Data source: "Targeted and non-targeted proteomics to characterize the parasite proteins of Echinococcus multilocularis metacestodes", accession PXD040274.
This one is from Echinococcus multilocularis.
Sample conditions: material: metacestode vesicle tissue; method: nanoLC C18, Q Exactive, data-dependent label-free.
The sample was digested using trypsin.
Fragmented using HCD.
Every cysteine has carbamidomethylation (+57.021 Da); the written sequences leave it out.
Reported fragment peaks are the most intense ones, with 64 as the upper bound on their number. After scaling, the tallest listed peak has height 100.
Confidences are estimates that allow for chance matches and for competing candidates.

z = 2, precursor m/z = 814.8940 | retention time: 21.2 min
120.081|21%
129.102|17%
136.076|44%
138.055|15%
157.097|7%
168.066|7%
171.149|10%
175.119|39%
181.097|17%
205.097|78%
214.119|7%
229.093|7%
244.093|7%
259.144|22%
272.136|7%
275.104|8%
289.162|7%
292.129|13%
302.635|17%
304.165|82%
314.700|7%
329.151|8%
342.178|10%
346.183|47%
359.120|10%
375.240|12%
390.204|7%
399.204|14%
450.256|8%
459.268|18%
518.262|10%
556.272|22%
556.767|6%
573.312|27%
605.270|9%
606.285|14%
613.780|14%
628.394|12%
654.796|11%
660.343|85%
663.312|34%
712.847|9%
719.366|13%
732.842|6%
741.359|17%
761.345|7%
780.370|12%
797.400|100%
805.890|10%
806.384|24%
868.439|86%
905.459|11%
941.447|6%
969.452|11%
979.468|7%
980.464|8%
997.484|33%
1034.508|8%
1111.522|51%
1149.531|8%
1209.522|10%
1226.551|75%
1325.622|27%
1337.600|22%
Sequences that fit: {"FGVVDNEAHSNIGNR": "99%"}
Modified residues: none; Formula: C68H105N23O24; Source protein: protein disulfide-isomerase (EmuJ_001002700, A0A068YG56); Residues whose order the peaks leave open: none
Labelled peaks:
| m/z | ion |
|---|---|
| 120.081 | imm(F) |
| 129.102 | int. GV-CO |
| 157.097 | int. GV |
| 175.119 | y1+ |
| 205.097 | b2+ |
| 244.093 | int. NE |
| 272.136 | y2-NH3+ |
| 289.162 | y2+ |
| 304.165 | b3+ |
| 346.183 | y3+ |
| 359.120 | int. DNE |
| 399.204 | y7++ |
| 459.268 | y4+ |
| 518.262 | b5+ |
| 556.272 | y10++ |
| 573.312 | y5+ |
| 605.270 | y11-NH3++ |
| 613.780 | y11++ |
| 654.796 | y12-NH3++ |
| 660.343 | y6+ |
| 663.312 | y12++ |
| 712.847 | y13++ |
| 732.842 | y14-NH3++ |
| 741.359 | y14++ |
| 761.345 | b7+ |
| 780.370 | y7-NH3+ |
| 797.400 | y7+ |
| 805.890 | precursor-H2O++ |
| 806.384 | precursor-NH3++ |
| 868.439 | y8+ |
| 941.447 | a9+ |
| 969.452 | b9+ |
| 979.468 | y9-H2O+ |
| 980.464 | y9-NH3+ |
| 997.484 | y9+ |
| 1111.522 | y10+ |
| 1209.522 | y11-NH3+ |
| 1226.551 | y11+ |
| 1325.622 | y12+ |